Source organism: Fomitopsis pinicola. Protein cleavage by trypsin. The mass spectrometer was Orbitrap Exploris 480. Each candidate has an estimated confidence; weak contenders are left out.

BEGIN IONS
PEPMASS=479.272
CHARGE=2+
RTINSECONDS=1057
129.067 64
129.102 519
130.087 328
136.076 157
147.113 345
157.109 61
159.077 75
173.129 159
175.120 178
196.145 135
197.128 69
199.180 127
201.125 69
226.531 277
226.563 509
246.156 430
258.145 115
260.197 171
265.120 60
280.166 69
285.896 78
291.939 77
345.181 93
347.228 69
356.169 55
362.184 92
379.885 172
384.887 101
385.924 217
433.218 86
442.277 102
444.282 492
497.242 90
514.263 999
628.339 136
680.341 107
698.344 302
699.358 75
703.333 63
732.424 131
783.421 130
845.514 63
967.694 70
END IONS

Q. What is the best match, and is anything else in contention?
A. RLEDPSLK
Conf.: 99%

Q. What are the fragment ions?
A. 147.113 y1, 260.197 y2, 347.228 y3, 444.282 y4, 514.263 b4, 698.344 b6, 129.102 y1-H2O, 130.087 y1-NH3, 783.421 y7-H2O, 497.242 b4-NH3, 680.341 b6-H2O